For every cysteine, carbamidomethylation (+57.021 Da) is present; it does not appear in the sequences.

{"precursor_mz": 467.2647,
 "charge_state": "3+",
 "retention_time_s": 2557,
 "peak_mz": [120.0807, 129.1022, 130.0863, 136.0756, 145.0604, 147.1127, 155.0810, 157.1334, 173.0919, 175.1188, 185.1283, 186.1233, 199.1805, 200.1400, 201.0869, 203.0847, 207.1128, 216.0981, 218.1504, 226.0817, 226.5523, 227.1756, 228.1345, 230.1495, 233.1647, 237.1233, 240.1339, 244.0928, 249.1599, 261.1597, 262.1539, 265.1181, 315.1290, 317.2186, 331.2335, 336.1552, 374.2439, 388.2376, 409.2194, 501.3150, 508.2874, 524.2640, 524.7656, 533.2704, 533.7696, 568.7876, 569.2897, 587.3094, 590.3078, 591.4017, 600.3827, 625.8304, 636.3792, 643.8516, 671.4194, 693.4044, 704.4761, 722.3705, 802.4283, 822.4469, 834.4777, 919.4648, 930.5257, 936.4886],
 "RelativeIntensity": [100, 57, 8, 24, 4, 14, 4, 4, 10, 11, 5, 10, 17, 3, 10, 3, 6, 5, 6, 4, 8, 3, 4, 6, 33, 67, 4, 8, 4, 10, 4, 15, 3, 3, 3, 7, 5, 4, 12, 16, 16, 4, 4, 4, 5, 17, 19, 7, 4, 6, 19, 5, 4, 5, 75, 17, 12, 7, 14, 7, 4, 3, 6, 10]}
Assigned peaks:
129.1022  y1-H2O
130.0863  y1-NH3
147.1127  y1
199.1805  a2
227.1756  b2
317.2186  y3
533.7696  b10-NH3++
587.3094  y11++
643.8516  y12++
802.4283  y8
930.5257  y9
Best hit: LLNEKGEDLAGLK
Estimated probability: 90%
Modifications: none
Chemical formula: C61H106N16O21
Intensity explained: 17%
Bonds covered: 6 of 12
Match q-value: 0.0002
Organism: Fervidobacterium pennivorans
Residues whose order the peaks leave open: N3-E4, G6-A10, G11-L12
Probably mixed in: FLAENEGKVFSR (3+, m/z 466.24): y1 175.1188, b2 261.1597, y3 409.2194, y4 508.2874, y5 636.3792, y6 693.4044, y7 822.4469, y8 936.4886

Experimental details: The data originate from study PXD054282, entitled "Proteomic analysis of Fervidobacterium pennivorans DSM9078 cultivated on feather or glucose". This one is from Fervidobacterium pennivorans DSM 9078. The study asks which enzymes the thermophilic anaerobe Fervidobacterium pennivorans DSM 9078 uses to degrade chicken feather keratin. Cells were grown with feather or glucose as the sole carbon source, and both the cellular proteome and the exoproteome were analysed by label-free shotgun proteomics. Sample conditions: strain: DSM 9078; genome: CP003260. enzyme=trypsin. Run on Orbitrap Exploris 480.